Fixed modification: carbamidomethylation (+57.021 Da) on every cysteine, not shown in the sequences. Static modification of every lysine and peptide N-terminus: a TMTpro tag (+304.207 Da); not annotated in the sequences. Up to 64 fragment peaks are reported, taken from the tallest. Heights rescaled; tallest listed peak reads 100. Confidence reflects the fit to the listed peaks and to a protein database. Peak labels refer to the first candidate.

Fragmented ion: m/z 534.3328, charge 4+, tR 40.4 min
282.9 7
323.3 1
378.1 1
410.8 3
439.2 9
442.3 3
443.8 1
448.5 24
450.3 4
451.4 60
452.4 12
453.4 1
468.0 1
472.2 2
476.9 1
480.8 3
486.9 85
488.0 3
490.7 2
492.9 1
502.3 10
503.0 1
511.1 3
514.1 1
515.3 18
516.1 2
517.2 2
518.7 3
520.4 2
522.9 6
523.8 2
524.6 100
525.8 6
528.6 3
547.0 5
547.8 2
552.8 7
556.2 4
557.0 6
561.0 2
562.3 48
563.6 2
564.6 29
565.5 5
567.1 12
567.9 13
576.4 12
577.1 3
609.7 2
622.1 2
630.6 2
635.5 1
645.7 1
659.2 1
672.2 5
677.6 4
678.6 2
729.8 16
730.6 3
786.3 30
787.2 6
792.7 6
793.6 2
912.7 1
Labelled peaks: 451.4 [y1 +K], 564.6 [y2 +I], 677.6 [y3 +I], 792.7 [y4 +D], 442.3 [b1 +H], 672.2 [b6(2+)], 448.5 [b6(3+)], 729.8 [b7(2+) +D], 486.9 [b7(3+)], 786.3 [b8(2+) +I], 524.6 [b8(3+)], 562.3 [b9(3+) +I], 502.3 [y6(2+) or b3(2+)], 452.4 [y1 13C], 565.5 [y2 13C], 678.6 [y3 13C], 793.6 [y4 13C]
Top hit: HKEEPIDIIK
Confidence: 99%
Modified residues: only the fixed ones | Formula: C79[13C]21H167N17[15N]6O26 | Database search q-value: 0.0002 | Species: Homo sapiens | Precursor neutral mass: 2133.302 Da | Residues whose order the peaks leave open: K2-I6

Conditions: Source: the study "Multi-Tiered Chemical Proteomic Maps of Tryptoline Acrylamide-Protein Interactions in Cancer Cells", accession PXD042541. Organism: Homo sapiens. Protease used: trypsin. Dissociation method: CID. The fragment scans are low resolution (about ±0.5 m/z).